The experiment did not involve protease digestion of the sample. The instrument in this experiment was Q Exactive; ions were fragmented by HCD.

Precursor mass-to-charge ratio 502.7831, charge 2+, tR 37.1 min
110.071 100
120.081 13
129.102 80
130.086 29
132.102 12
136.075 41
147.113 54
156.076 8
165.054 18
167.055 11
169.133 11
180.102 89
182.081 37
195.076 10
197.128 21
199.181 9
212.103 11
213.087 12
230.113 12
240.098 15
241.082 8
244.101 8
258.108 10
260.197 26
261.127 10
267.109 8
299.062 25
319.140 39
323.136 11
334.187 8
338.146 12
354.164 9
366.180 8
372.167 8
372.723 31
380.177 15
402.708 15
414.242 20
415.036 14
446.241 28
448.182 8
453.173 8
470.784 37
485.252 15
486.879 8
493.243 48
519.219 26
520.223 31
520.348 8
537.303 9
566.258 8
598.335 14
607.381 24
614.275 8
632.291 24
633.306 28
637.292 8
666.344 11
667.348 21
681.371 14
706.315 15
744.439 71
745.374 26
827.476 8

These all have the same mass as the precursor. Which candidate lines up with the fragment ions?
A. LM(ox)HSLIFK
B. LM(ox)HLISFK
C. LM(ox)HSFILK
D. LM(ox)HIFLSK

C
The number of matched b and y ions is 7 for A, 6 for B, 10 for C and 6 for D.

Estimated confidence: 99%
Ion assignments:
110.07: H immonium
120.08: F immonium
129.10: y1-H2O+
130.09: y1-NH3+
147.11: y1+
197.13: b2-CH4SO+
260.20: y2+
261.13: b2+
334.19: b3-CH4SO+
372.17: internal HSF
372.72: y6++
380.18: b3-H2O+
414.24: y7-CH4SO++
446.24: y7++
470.78: precursor-CH4SO++
485.25: internal HSFI
520.35: y4+
607.38: y5+
614.28: b5-H2O+
632.29: b5+
681.37: b6-CH4SO+
744.44: y6+
745.37: b6+
827.48: y7-CH4SO+